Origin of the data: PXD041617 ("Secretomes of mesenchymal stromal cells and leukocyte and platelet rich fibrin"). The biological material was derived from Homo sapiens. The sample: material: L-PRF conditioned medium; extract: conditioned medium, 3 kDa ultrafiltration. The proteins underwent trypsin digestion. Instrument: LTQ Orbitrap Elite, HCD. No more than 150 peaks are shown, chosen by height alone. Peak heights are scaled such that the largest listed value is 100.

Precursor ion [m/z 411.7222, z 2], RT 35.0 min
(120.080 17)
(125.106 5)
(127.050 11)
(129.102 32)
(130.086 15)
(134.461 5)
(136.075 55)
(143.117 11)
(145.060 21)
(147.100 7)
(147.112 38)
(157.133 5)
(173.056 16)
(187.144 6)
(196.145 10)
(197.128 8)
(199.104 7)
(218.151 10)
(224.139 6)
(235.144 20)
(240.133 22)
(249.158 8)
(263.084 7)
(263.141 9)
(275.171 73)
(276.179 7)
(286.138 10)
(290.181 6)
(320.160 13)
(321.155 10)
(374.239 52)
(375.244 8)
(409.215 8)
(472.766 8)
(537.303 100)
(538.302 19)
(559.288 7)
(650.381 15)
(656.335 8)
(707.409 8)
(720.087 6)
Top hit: DGLYVGAK, almost certain, 99%
Explained intensity: 72%
Bonds covered: 7 of 7
Organism: Homo sapiens
Precursor neutral mass: 821.430 Da
Specificity: one end was not made by the enzyme
Order not fixed by the main ion series: none
Matched peaks:
- y1-18, 129.102
- y1-17, 130.086
- immonium Y, 136.075
- a2, 145.060
- y1, 147.112
- b2, 173.056
- y2, 218.151
- int. YV-28, 235.144
- int. YV, 263.141
- y3, 275.171
- b3, 286.138
- int. YVG, 320.160
- y4, 374.239
- y4 13C, 375.244
- y5, 537.303
- y5 13C, 538.302
- y6, 650.381
- y7, 707.409